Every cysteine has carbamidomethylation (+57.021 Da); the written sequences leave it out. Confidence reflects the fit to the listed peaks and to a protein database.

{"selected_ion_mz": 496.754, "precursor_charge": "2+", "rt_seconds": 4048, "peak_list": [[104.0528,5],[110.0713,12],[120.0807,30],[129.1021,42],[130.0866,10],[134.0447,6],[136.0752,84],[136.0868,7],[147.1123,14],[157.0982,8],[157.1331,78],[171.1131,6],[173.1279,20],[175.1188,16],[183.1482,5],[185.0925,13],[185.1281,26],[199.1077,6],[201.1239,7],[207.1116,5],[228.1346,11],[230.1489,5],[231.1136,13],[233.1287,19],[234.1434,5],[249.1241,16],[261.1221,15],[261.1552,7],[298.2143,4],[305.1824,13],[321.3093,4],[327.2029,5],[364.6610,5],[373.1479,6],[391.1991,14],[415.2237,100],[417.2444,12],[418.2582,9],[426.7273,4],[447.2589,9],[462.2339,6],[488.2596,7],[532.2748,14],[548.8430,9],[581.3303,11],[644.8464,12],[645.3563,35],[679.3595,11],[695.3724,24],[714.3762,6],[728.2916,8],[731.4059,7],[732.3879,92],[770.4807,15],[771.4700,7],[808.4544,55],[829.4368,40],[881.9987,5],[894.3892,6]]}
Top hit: YPSLDLER
Assignment confidence: 99%
Modifications: none
Elemental formula: C44H69N11O15
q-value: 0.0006
Organism: Cricetulus griseus
Measured neutral mass: 991.493 Da
Peaks accounted for: 415.22: y7^2, 732.39: y6, 136.08: imm. Y, 829.44: y7, 645.36: y5, 173.13: int. SL-CO, 233.13: a2, 175.12: y1, 261.12: b2, 532.27: y4, 185.09: int. PS, 417.24: y3, 157.10: int. PS-CO, 201.12: int. SL, 714.38: y6-H2O

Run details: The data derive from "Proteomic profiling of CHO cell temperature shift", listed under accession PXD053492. Sample: Cricetulus griseus. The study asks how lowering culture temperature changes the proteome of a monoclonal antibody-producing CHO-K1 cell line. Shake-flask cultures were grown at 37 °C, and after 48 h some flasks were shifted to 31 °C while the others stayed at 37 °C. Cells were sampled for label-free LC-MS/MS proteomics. Sample details: strain: CHO-K1 (monoclonal antibody producing); material: cells; medium: SFM-II; treatment: 37 °C (no shift). The protease here was trypsin. The peptide ions were fragmented by HCD; the mass spectrometer was Orbitrap Eclipse.